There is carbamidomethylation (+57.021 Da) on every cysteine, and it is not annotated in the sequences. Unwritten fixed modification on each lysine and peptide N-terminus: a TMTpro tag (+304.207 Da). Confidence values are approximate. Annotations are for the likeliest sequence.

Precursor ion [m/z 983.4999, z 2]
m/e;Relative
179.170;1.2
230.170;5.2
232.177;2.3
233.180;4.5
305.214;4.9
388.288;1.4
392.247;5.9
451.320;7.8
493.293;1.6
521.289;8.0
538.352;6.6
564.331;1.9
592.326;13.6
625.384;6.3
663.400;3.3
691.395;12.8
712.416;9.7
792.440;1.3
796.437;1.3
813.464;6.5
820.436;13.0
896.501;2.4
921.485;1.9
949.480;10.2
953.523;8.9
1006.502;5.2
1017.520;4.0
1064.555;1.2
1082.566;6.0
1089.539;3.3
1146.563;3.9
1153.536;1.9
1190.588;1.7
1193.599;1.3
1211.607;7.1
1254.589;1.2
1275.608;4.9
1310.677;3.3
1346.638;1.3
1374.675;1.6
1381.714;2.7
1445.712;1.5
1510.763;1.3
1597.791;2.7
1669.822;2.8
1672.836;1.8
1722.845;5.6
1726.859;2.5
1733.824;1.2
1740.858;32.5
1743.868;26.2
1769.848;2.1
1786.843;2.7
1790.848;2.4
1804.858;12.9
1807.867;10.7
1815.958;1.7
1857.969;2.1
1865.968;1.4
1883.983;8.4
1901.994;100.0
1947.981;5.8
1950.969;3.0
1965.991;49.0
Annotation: 451.320 -> y1 +K, 538.352 -> y2 +S, 625.384 -> y3 +S, 712.416 -> y4 +S, 813.464 -> y5 +T, 1017.520 -> y7 +GM(+15.99), 1146.563 -> y8 +E, 1275.608 -> y9 +E, 1374.675 -> y10 +V, 1445.712 -> y11 +A, 392.247 -> b1 +S, 521.289 -> b2 +E, 592.326 -> b3 +A, 691.395 -> b4 +V, 820.436 -> b5 +E, 949.480 -> b6 +E, 1006.502 -> b7 +G, 1153.536 -> b8 +M(+15.99), 1254.589 -> b9 +T, 796.437 -> y5-NH3, 896.501 -> y6-CH4SO, 953.523 -> y7-CH4SO, 1082.566 -> y8-CH4SO, 1211.607 -> y9-CH4SO, 1310.677 -> y10-CH4SO, 1381.714 -> y11-CH4SO, 1510.763 -> y12-CH4SO, 1089.539 -> b8-CH4SO, 1190.588 -> b9-CH4SO, 493.293 -> a2, 564.331 -> a3, 663.400 -> a4, 792.440 -> a5, 921.485 -> a6, 1965.991 -> p, 305.214 -> whole tag
Candidate: SEAVEEGM(+15.99)TSSSK
Est. probability: 99%
Mods: oxidation on M8
Chemical formula: C68[13C]14H138N16[15N]4O32S
Calculated monoisotopic mass: 1964.9858 Da
Mass error: -0.3 ppm
Backbone bonds with an ion: 12 of 12
Source protein: A-kinase anchor protein 1, mitochondrial (AKAP1, A0A9F2QA03)
Position in protein: 263-275
Organism: Python bivittatus
Neutral mass: 1964.985 Da

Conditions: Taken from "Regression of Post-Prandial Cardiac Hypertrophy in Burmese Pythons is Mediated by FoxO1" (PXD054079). Organism: Python bivittatus. Recorded for this sample: material: heart ventricle tissue; mixed: pooled feeding timepoints (TMT multiplex). The enzyme used for digestion was trypsin. The experiment used Q Exactive HF-X as its mass spectrometer. These are deconvoluted peaks, so an ion of higher charge, the precursor included, can appear at its 1+ m/z.